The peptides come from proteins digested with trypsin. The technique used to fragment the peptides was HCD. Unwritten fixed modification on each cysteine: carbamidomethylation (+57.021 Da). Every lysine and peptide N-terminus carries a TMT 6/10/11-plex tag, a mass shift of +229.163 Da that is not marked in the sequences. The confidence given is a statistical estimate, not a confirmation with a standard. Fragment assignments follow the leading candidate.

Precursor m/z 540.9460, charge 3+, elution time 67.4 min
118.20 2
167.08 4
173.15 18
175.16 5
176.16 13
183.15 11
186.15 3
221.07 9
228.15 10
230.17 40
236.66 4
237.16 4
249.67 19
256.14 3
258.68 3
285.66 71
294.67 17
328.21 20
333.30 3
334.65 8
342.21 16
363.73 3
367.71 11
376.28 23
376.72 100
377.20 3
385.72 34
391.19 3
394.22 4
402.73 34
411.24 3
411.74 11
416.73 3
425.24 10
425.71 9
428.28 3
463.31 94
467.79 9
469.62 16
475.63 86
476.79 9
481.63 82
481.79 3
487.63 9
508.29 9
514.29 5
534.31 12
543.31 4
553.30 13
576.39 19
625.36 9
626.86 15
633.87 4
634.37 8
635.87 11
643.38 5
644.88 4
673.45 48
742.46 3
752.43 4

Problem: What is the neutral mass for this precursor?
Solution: 1619.816 Da, i.e. (m/z − 1.00728) × 3.

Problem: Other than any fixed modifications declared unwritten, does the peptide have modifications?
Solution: Yes, as follows: phosphorylation on S1 and phosphorylation on S5.

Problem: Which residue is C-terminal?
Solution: K, lysine.

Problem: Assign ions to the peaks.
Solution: 376.28: y(1) | 463.31: y(2) | 576.39: y(3) | 673.45: y(4) | 334.65: b(3)(2+) | 391.19: b(4)(2+) | 428.28: y(6)-H3PO4(2+) | 228.15: b(2)-H3PO4(2+) | 285.66: b(3)-H3PO4(2+) | 342.21: b(4)-H3PO4(2+) | 425.71: b(5)-H3PO4(2+) | 508.29: parent-H3PO4(3+) | 230.17: tag ion

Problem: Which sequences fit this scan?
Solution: S(+79.97)RDLS(+79.97)PISK
Probability: 0.99

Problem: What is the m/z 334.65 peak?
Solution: The peak at m/z 334.65 is b(3)(2+): the first 3 residues (SRD), charge 2+.

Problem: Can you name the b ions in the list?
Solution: b3 and b4.

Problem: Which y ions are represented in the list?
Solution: y1, y2, y3 and y4.